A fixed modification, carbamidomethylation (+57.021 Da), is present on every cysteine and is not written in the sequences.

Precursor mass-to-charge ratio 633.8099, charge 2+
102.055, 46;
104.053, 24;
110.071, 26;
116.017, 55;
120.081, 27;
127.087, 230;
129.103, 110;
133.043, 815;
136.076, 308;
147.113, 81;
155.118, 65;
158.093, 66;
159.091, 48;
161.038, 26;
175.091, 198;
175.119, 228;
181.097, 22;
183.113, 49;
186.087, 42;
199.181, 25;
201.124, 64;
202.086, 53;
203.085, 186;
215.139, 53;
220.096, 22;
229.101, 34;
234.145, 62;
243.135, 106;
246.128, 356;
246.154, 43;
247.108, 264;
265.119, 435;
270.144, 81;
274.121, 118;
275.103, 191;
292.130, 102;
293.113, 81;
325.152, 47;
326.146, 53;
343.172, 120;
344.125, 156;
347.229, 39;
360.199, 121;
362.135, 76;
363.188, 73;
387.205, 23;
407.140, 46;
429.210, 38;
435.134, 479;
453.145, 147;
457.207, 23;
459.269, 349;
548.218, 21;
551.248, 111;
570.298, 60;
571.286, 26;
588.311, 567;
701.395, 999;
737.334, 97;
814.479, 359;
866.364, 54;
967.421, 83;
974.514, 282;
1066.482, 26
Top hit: EYCIIEVNAR
Confidence: secure
Modifications: only the fixed ones; Calculated mass: 1265.6074 Da; Error: -1.7 ppm; Matched intensity: 70%; Cleavages seen: 8 of 9; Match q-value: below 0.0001; Source protein: Multifunctional protein pyr-3 (pyr-3, Q7S8A6); Species: Neurospora crassa; Precursor neutral mass: 1265.605 Da; Residues whose order the peaks leave open: E1-Y2
Explained peaks:
  102.055 a1
  133.043 immonium C(cam)
  136.076 immonium Y
  158.093 y1-NH3
  175.119 y1
  186.087 NA internal
  215.139 IE-CO internal
  243.135 IE internal
  246.128 CI-CO internal
  246.154 y2
  265.119 a2
  274.121 CI internal
  275.103 b2-H2O
  293.113 b2
  343.172 y3-NH3
  360.199 y3
  387.205 CII internal
  435.134 b3-H2O
  453.145 b3
  459.269 y4
  548.218 b4-H2O
  570.298 y5-H2O
  571.286 y5-NH3
  588.311 y5
  701.395 y6
  814.479 y7
  974.514 y8

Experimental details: The origin of the sample is Neurospora crassa. Recorded for this sample: strain: FGSC 2489; genotype: wild type; medium: Vogel's salts, pre-grown on 2% sucrose; treatment: D-galacturonic acid + L-rhamnose; dose: 1 mM each; time: 2 minute. Digestion was done with trypsin. Mass spectrometer used: Q Exactive.